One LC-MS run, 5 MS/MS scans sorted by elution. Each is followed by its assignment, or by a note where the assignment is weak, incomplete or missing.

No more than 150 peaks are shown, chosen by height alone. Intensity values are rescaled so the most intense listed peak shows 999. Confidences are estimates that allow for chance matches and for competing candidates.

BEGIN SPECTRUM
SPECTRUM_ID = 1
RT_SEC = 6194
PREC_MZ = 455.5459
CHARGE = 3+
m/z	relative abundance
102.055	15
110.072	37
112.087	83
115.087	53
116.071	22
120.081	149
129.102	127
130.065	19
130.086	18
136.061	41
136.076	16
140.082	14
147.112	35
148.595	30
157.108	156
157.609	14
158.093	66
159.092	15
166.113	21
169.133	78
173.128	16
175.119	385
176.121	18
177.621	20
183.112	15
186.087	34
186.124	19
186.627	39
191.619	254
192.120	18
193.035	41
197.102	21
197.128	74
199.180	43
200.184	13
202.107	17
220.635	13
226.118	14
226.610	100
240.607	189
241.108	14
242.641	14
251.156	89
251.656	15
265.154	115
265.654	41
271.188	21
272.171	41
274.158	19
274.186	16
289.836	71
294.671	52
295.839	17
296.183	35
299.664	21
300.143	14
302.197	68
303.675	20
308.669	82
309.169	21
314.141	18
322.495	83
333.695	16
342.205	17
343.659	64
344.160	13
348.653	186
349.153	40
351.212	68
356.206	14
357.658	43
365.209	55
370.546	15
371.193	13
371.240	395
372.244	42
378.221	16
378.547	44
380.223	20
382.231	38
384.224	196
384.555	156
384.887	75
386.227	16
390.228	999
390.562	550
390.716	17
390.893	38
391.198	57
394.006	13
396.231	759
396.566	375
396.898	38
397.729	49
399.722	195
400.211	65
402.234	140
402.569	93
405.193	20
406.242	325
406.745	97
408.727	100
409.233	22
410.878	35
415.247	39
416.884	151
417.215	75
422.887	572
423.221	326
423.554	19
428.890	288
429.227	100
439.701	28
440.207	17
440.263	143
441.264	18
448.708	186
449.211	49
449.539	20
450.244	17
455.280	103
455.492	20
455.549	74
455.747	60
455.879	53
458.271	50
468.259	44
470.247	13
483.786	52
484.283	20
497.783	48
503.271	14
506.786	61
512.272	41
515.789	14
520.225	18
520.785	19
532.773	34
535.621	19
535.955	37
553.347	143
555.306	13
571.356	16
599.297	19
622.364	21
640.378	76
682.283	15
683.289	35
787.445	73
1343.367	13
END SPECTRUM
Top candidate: RRS[Phospho]FSIS[Phospho]PVR
Posterior probability: 90%
Alternatives: RRS[Phospho]FS[Phospho]ISPVR 5%
Too few site-determining ions to place the modification firmly.
Precursor error: -0.3 ppm
Share of listed intensity explained: 36%
Cleavages seen: 7 of 9
Identified fragments (first sequence): precursor-98^3 = 422.887 | y3 = 371.240 | y1 = 175.119 | precursor-98^3 iso1 = 423.221 | b3-98^2 = 191.619 | b3^2 = 240.607 | b7-98^2 = 448.708 | b5-18^2 = 348.653 | b2^2 = 157.108 | Imm-F = 120.081 | y5-98 = 553.347 | y4-98 = 440.263 | b4-98^2 = 265.154 | Imm-R-17 = 112.087 | b5-98^2 = 308.669 | y6-98 = 640.378 | precursor^3 = 455.549 | y7-98 = 787.445 | y1-17 = 158.093 | b6-98^2 = 365.209 | precursor^3 iso1 = 455.879 | b7-98^2 iso1 = 449.211 | b5^2 = 357.658 | y3 iso1 = 372.244 | b4-98^2 iso1 = 265.654 | b5-18^2 iso1 = 349.153 | b3-98 = 382.231 | b2-17 = 296.183 | b2-17^2 = 148.595 | b5-98^2 iso1 = 309.169 | precursor-18^3 = 449.539 | b6-18^2 = 405.193 | y3^2 = 186.124 | precursor-98^3 iso2 = 423.554 | b3-98^2 iso1 = 192.120 | y1 iso1 = 176.121 | y4-18 = 520.225 | b4^2 = 314.141 | y4-98 iso1 = 441.264 | y2 = 274.186 | b3^2 iso1 = 241.108 | b2^2 iso1 = 157.609 | y4-98^2 = 220.635

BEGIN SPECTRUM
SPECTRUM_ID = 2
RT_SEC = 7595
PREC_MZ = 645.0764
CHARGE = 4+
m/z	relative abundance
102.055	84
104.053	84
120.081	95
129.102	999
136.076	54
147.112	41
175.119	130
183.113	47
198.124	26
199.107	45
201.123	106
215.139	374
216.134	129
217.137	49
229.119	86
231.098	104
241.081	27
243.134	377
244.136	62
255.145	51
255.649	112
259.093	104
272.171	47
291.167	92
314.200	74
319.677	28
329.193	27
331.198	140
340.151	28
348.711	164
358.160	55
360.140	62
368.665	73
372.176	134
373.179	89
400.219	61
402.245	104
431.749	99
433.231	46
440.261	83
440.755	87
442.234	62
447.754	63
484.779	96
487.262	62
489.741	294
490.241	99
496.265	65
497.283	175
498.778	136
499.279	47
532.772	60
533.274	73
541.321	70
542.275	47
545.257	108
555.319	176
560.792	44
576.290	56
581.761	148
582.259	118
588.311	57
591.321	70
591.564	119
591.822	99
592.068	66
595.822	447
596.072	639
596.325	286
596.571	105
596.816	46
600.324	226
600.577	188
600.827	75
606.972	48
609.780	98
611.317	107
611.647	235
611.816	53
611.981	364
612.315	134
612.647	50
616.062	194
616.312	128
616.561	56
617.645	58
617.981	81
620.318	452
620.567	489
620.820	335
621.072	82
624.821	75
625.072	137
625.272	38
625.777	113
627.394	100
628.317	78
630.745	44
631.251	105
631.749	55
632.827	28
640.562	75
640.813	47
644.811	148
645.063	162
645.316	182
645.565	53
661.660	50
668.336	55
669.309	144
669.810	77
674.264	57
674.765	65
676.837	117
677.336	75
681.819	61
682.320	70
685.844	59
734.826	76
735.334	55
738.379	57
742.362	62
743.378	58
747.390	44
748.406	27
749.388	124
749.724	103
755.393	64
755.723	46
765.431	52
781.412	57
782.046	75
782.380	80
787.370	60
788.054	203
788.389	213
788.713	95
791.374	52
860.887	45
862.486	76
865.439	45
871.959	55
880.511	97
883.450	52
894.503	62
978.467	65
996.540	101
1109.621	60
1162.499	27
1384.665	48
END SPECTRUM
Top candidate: SKSERPPTILMTEEPSS[Phospho]PKGAVR
Posterior probability: 95%
Precursor error: +3.7 ppm
Share of listed intensity explained: 25%
Cleavages seen: 10 of 22
Identified fragments: y12-98^2 = 620.318 | y12-98^2 iso1 = 620.820 | y9^2 = 489.741 | y21^3 iso1 = 788.389 | y21^3 = 788.054 | b10^2 = 555.319 | y7-98^2 = 348.711 | y12^2 = 669.309 | b9^2 = 498.778 | y1 = 175.119 | b2 = 216.134 | y10-18^2 = 545.257 | y4 = 402.245 | b9 = 996.540 | y6 = 627.394 | y9^2 iso1 = 490.241 | y11-18^2 = 609.780 | y9-98^2 = 440.755 | Imm-E = 102.055 | Imm-M = 104.053 | y12^2 iso1 = 669.810 | y13^2 = 734.826 | y6^2 = 314.200 | y9 = 978.467 | int. TEE = 360.140 | b8^2 = 442.234 | b10 = 1109.621 | y13-98^2 = 685.844 | b5 = 588.311 | b6-17 = 668.336 | y14^2 = 791.374 | b2 iso1 = 217.137 | b9^2 iso1 = 499.279 | precursor-17^4 = 640.813 | b8-18^2 = 433.231 | b2-17 = 199.107 | b2-18 = 198.124

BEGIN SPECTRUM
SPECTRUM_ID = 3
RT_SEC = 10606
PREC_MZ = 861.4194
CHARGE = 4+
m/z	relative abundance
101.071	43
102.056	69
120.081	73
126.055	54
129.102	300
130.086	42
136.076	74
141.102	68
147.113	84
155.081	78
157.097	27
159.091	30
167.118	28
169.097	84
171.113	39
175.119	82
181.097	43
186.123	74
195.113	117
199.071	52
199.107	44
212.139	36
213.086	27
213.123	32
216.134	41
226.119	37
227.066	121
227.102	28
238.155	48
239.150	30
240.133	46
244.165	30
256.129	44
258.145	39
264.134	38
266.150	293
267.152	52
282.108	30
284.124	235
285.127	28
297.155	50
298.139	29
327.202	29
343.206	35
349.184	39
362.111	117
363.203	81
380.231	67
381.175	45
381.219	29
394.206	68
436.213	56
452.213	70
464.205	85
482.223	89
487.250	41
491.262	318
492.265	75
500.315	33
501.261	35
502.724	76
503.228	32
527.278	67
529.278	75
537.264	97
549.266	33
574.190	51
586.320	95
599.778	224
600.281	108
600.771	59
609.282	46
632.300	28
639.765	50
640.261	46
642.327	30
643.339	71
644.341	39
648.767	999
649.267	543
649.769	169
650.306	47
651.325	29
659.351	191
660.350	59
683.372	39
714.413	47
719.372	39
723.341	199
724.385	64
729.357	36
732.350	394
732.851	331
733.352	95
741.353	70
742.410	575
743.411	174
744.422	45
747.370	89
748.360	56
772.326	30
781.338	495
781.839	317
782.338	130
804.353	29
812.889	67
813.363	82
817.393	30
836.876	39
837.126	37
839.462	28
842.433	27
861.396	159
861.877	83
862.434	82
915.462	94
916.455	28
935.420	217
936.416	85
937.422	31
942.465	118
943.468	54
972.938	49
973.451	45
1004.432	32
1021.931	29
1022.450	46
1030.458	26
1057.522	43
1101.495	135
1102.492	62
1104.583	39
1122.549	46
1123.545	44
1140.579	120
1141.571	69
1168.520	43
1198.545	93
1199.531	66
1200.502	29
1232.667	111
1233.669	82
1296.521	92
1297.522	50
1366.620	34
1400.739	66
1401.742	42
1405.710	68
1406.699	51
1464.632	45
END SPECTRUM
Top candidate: SKEAAVGVPPPAQPAPGEPTPPAPPS[Phospho]PDWTSSSR
Posterior probability: 90%
Precursor error: +7.0 ppm
Share of listed intensity explained: 71%
Cleavages seen: 18 of 33
Identified fragments: y11^2 = 648.767 | b8 = 742.410 | y11^2 iso1 = 649.267 | y14^2 = 781.338 | y14-98^2 = 732.350 | y14-98^2 iso1 = 732.851 | int. PPPAQ = 491.262 | y14^2 iso1 = 781.839 | int. VG-28 = 129.102 | int. PPA = 266.150 | int. PGE = 284.124 | y11-98^2 = 599.778 | y8 = 935.420 | y6 = 723.341 | b8 iso1 = 743.411 | y11^2 iso2 = 649.769 | y10-98 = 1101.495 | y14^2 iso2 = 782.338 | int. PP = 195.113 | int. PPS[Phospho] = 362.111 | b13 = 1232.667 | y11-98^2 iso1 = 600.281 | y5 = 537.264 | y14-98^2 iso2 = 733.352 | b6 = 586.320 | y11-98 = 1198.545 | y11 = 1296.521 | int. PGEPT = 482.223 | y8 iso1 = 936.416 | int. PA = 169.097 | y1 = 175.119 | b13 iso1 = 1233.669 | int. PPPA = 363.203 | int. PG = 155.081 | y9-98^2 = 502.724 | int. PPPAQ iso1 = 492.265 | b7 = 643.339 | int. PAPGE = 452.213 | Imm-E = 102.056 | int. PPAQ = 394.206 | int. PA-28 = 141.102 | b15 = 1400.739 | y10-98 iso1 = 1102.492 | y4 = 436.213 | int. PPA iso1 = 267.152 | int. PPS[Phospho]PD = 574.190 | y11-18^2 = 639.765 | y11 iso1 = 1297.522 | int. PAQ = 297.155 | a8 = 714.413 | int. KE-18 = 240.133 | y11-18^2 iso1 = 640.261 | y13 = 1464.632 | int. PGEP = 381.175 | b2-17 = 199.107 | Imm-Q = 101.071 | b15 iso1 = 1401.742 | b2 = 216.134 | b5 = 487.250 | int. KE = 258.145 | y3 = 349.184 | b7 iso1 = 644.341 | int. AV = 171.113 | int. QP = 226.119 | y13-98 = 1366.620 | int. PAPGEP = 549.266 | y9-98 = 1004.432 | y9-98^2 iso1 = 503.228 | y8 iso2 = 937.422 | y14-18^2 = 772.326 | Imm-W = 159.091 | y19^2 = 1021.931 | int. AVGV = 327.202 | int. EP = 227.102 | int. PGE iso1 = 285.127 | int. PP-28 = 167.118 | b9 = 839.462 | b18^2 = 842.433 | int. PD = 213.086 | int. VG = 157.097

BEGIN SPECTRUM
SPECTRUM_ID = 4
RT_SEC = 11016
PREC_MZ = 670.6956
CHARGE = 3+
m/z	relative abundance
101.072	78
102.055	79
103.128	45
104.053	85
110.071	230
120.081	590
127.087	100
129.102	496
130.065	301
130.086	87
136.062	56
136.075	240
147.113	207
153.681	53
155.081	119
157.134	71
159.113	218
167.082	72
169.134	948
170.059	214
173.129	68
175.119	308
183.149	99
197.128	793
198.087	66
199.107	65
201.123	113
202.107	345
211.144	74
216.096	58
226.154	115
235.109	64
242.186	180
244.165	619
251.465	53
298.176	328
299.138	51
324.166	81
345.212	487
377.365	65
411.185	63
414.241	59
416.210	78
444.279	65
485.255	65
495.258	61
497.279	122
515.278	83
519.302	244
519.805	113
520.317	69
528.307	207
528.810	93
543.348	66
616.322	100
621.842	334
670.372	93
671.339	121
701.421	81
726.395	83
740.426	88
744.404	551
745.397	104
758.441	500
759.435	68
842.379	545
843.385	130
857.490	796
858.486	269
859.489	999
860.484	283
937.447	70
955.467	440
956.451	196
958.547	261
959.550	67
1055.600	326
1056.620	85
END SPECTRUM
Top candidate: KLSQS[Phospho]FALPVTGGTVVTPK
Posterior probability: 50%
Alternatives: KLS[Phospho]QSFALPVTGGTVVTPK 50%
Too few site-determining ions to place the modification firmly.
Identified fragments (first sequence): y9 = 859.489 | int. PV-28 = 169.134 | b8-98 = 857.490 | int. PV = 197.128 | y2 = 244.165 | Imm-F = 120.081 | b7-98 = 744.404 | b7 = 842.379 | y8 = 758.441 | y1-18 = 129.102 | y3 = 345.212 | b8 = 955.467 | int. PVT = 298.176 | y11 = 1055.600 | b8-98 iso1 = 858.486 | y10 = 958.547 | y11-18^2 = 519.302 | y11^2 = 528.307 | y1 = 147.113 | b2 = 242.186 | b7 iso1 = 843.385 | y2-18 = 226.154 | int. LS = 201.123 | y11-18^2 iso1 = 519.805 | int. LP-28 = 183.149 | y11^2 iso1 = 528.810 | y8-18 = 740.426 | y1-17 = 130.086 | y7 = 701.421 | Imm-Q = 101.072 | int. LP = 211.144 | b8-18 = 937.447 | int. LS-28 = 173.129 | y10 iso1 = 959.550 | int. SQ-18 = 198.087 | y5 = 543.348 | y4 = 444.279 | int. TP = 199.107 | int. SQ = 216.096

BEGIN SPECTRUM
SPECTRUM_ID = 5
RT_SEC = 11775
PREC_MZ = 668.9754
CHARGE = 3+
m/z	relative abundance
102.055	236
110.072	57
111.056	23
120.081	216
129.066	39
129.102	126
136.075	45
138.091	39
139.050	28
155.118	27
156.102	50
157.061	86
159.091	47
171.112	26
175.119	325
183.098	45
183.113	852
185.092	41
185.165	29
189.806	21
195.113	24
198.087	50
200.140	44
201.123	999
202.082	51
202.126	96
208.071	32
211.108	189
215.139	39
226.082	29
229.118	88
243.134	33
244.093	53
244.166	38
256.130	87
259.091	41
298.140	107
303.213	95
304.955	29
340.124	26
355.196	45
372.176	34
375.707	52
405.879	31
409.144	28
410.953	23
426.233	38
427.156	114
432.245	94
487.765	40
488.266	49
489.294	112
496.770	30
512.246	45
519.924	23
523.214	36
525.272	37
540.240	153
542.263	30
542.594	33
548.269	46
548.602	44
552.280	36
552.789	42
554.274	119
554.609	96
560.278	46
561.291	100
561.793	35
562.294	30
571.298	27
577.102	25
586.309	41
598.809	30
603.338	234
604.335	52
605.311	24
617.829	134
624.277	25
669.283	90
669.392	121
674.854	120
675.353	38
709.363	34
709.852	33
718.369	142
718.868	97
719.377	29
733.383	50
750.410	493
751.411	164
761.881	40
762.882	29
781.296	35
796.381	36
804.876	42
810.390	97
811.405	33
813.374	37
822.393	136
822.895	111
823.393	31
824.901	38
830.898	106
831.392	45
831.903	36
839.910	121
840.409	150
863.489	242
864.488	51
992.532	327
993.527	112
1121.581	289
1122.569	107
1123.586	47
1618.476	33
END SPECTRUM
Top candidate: EVS[Phospho]SSSNLEEIFNWKR
Posterior probability: 65%
Alternatives: EVSS[Phospho]SSNLEEIFNWKR 30%
Too few site-determining ions to place the modification firmly.
Identified fragments (first sequence): a2 = 201.123 | y5 = 750.410 | y7 = 992.532 | y1 = 175.119 | y8 = 1121.581 | y6 = 863.489 | a1 = 102.055 | y4 = 603.338 | Imm-F = 120.081 | b2-18 = 211.108 | y5 iso1 = 751.411 | y14-98^2 iso1 = 840.409 | y11^2 = 718.369 | y9^2 = 617.829 | y14-98^2 = 839.910 | y10^2 = 674.854 | y3 = 489.294 | y7 iso1 = 993.527 | b3-98 = 298.140 | y8^2 = 561.291 | y11^2 iso1 = 718.868 | a2 iso1 = 202.126 | y2 = 303.213 | y6^2 = 432.245 | b2 = 229.118 | y5^2 = 375.707 | int. SN = 202.082 | y6 iso1 = 864.488 | y5-17 = 733.383 | Imm-W = 159.091 | int. EE = 259.091 | y4-17 = 586.309 | y12^2 = 761.881 | y7-18^2 = 487.765 | int. LE-28 = 215.139 | y10^2 iso1 = 675.353 | y8-18^2 = 552.280 | y8^2 iso1 = 561.793 | y11-18^2 = 709.363 | int. LEE = 372.176 | int. LE = 243.134 | y11-17^2 = 709.852 | y7^2 = 496.770 | y8^2 iso2 = 562.294 | y11^2 iso2 = 719.377

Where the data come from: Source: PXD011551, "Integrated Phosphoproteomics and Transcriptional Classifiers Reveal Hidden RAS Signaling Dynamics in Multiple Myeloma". Material from Homo sapiens was analysed. Phosphoproteomics of human multiple myeloma cell lines to study RAS-related signaling. Here two lines, MM.1S and AMO-1, are profiled in three biological replicates each, label-free. Digestion enzyme: trypsin. Instrument = Q Exactive Plus; fragmentation = HCD.